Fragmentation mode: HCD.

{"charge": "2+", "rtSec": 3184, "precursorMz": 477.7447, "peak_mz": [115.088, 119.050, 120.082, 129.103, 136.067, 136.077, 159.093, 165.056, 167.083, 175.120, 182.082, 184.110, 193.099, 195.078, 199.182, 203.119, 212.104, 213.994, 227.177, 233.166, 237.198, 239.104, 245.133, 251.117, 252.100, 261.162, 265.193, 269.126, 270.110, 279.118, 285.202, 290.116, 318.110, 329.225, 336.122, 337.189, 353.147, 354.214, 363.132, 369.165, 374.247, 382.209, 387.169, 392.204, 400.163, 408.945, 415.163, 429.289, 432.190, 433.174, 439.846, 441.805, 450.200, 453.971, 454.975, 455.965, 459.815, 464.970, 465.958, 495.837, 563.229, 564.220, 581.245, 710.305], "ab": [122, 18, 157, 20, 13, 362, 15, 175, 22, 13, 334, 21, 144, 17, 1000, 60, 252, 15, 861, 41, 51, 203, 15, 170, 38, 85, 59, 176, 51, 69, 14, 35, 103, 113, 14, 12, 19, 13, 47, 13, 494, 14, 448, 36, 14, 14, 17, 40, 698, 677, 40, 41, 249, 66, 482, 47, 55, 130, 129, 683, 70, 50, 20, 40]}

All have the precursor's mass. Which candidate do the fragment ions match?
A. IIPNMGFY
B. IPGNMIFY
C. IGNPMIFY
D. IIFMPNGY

D, i.e. IIFMPNGY.

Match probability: 0.99
Annotation: y_1 at 182.082, y_2 at 239.104, y_3 at 353.147, y_4 at 450.200, y_5 at 581.245, b_2 at 227.177, b_3 at 374.247, y_3-NH3 at 336.122, y_4-H2O at 432.190, y_4-NH3 at 433.174, y_5-NH3 at 564.220, a_2 at 199.182, int(PN-CO) at 184.110, int(PN) at 212.104, int(IF-CO) at 233.166, int(IF) at 261.162, int(PNG) at 269.126, int(FM) at 279.118, int(IFM) at 392.204, immonium F at 120.082, immonium Y at 136.077